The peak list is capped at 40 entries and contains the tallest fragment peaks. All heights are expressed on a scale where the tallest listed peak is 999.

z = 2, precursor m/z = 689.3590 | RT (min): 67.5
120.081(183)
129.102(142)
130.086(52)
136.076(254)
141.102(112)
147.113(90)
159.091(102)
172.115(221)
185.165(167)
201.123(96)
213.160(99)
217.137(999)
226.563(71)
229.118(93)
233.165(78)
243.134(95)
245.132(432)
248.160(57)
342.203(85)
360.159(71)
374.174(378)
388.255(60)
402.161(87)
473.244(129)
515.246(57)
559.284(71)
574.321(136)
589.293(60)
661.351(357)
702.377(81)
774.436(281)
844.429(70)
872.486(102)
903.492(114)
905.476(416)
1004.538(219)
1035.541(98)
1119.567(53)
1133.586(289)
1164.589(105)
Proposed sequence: MIEVMISGEQIK
Certainty: 0.99
Elemental formula: C59H104N14O19S2
Precursor mass error: -0.7 ppm
Share of listed intensity explained: 66%
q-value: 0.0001
Residues the ladder does not order: M1-I2, G8-E9, Q10-I11
Ion assignments: 129.102 y1-H2O, 130.086 y1-NH3, 147.113 y1, 201.123 internal-IS, 217.137 a2, 229.118 internal-EV, 243.134 internal-IE, 245.132 b2, 360.159 internal-EVM, 374.174 b3, 388.255 y3, 402.161 internal-SGEQ, 473.244 b4, 574.321 y5, 661.351 y6, 774.436 y7, 905.476 y8, 1004.538 y9, 1133.586 y10
Further peaks fit a co-eluting peptide: LVEYGIIVEGER/2 at m/z 688.87, with 213.160 b2, 342.203 b3, 589.293 y5, 702.377 y6, 872.486 y8, 1035.541 y9, 1164.589 y10

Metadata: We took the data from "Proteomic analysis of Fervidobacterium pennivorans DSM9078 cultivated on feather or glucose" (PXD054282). The analysed material came from Fervidobacterium pennivorans DSM 9078. Recorded for this sample: strain: DSM 9078; genome: CP003260. The enzyme used for digestion was trypsin. Which instrument? Orbitrap Exploris 480.